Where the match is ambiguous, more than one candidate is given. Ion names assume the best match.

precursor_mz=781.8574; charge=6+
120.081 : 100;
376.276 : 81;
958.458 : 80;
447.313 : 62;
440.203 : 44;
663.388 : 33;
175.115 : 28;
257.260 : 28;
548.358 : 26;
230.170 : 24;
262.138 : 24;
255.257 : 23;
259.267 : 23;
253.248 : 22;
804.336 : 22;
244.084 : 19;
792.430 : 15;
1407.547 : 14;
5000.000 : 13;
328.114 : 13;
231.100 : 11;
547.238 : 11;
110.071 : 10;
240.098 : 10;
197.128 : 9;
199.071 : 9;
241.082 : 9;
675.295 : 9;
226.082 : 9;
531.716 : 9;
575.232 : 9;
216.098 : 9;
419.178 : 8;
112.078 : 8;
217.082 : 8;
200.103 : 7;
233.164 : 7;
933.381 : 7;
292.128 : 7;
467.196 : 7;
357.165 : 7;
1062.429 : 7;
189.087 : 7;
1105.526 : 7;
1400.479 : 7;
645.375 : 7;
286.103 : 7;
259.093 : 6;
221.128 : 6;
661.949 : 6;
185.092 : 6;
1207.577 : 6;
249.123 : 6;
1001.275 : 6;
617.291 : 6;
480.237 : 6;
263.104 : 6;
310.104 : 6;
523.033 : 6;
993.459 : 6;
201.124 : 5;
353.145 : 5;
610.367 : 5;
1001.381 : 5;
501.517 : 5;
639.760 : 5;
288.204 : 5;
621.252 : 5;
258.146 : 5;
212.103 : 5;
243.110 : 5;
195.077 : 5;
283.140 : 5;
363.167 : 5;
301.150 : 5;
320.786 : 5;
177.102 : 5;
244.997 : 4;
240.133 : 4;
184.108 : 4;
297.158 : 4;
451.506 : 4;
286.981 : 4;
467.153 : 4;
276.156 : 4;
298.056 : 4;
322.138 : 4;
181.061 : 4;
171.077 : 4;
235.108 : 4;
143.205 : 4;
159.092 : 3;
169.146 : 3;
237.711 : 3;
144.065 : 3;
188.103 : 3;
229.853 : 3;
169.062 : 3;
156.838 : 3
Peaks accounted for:
  120.081 F immonium
  376.276 y1
  447.313 y2
  663.388 y4
  548.358 y3
  230.170 tag ion
  804.336 b7
  792.430 y5
  1407.547 b12
  547.238 b5
  110.071 H immonium
  675.295 b6
  531.716 b9^2
  575.232 b10^2
  419.178 b4
  933.381 b8
  292.128 int. SGF
  467.196 b8^2
  1062.429 b9
  645.375 y4-H2O
  258.146 int. LSG
  283.140 int. NSV-H2O
  363.167 int. TFN
  301.150 int. NSV
  240.133 int. LSG-H2O
  322.138 int. FSS
Proposed sequence: SGHHQQEEESEEQNEGNSVLSGFSSEFLAQTFNTEEDTAK(+229.16) (prob. 90%)
Formula: C193[13C]4H294N53[15N]O79; Calculated monoisotopic mass: 4685.0753 Da; Precursor error: +5.4 ppm; Matched intensity: 43%

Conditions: In terms of species, the sample is from Lathyrus oleraceus subsp. oleraceus. Recorded for this sample: material: seed protein isolate. Digestion enzyme: trypsin. Analysis was carried out on Q Exactive.